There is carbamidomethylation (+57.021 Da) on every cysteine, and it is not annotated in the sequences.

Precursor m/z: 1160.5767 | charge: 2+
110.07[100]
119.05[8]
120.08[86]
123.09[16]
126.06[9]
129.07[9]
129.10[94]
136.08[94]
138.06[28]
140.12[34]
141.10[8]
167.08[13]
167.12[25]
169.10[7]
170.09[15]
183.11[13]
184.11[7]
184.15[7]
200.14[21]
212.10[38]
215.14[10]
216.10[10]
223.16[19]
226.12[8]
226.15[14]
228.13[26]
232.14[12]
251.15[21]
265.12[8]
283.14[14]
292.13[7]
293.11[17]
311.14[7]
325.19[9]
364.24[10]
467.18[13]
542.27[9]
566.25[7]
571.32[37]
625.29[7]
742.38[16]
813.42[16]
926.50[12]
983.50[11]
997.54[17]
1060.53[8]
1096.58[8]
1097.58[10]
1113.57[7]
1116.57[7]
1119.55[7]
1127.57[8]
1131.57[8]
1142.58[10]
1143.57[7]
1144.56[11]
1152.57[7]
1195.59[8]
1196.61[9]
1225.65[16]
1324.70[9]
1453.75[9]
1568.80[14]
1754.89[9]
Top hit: YSTDVSVDEVK[Succinyl]ALASLMTYK (probable)
Modified residues: succinylation on K11
Molecular formula: C102H162N22O37S
Mass error: +8.5 ppm
Intensity explained: 29%
Cleavages seen: 10 of 19
Protein: Glutamate dehydrogenase 1, mitochondrial (Glud1, P26443)
Location: 152-171
Observed mass: 2319.139 Da
Explained peaks:
m/z 129.10: y(1)-H2O
m/z 136.08: immonium Y
m/z 467.18: b(4)
m/z 542.27: y(4)
m/z 566.25: b(5)
m/z 742.38: y(6)
m/z 813.42: y(7)
m/z 926.50: y(8)
m/z 997.54: y(9)
m/z 1225.65: y(10)
m/z 1453.75: y(12)
m/z 1568.80: y(13)
m/z 1754.89: y(15)

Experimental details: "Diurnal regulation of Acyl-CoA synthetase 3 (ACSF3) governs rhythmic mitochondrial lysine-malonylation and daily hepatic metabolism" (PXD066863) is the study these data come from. Taxon: Mus musculus. Sample details: material: liver; genotype: Acsf3 knockdown (sh-Acsf3); time: 21 hour; extract: anti-malonyl-lysine antibody enrichment; spike-in: heavy SILAC liver reference mix. Enzyme used for proteolysis: trypsin. MS/MS on Orbitrap Exploris 480, fragmentation by HCD.